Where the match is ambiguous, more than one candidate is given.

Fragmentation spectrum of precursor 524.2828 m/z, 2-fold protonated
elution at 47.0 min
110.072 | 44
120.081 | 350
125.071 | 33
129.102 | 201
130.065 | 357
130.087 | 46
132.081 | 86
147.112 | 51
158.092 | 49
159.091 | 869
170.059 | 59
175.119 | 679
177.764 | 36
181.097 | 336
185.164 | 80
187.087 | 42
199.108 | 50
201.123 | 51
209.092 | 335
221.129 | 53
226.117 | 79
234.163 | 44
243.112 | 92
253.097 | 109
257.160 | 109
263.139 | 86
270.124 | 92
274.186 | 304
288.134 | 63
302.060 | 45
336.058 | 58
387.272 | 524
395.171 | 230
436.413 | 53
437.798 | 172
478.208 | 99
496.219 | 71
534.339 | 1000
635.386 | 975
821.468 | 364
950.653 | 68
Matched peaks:
| m/z | ion |
|---|---|
| 175.119 | y1+ +R |
| 274.186 | y2+ +V |
| 387.272 | y3+ +L |
| 534.339 | y4+ +F |
| 635.386 | y5+ +T |
| 821.468 | y6+ +W |
| 158.092 | y1-NH3+ |
| 257.160 | y2-NH3+ |
| 209.092 | b2-H2O+ |
| 395.171 | b3-H2O+ |
| 496.219 | b4-H2O+ |
| 199.108 | a2+ |
| 270.124 | int WT-H2O |
| 288.134 | int WT |
| 120.081 | imm(F) |
| 159.091 | imm(W) |
Suggested sequence: EPWTFLVR [0.99]
Mods: none
Precursor error: -3.7 ppm
Explained intensity: 72%
Bonds covered: 6 of 7
Protein match: Tyrosine-protein phosphatase non-receptor type 6 (PTPN6, P29350)
Species: Homo sapiens
Neutral mass: 1046.551 Da
Stretches of unproven order: E1-P2

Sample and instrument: The material is from Homo sapiens. Fragmentation by HCD.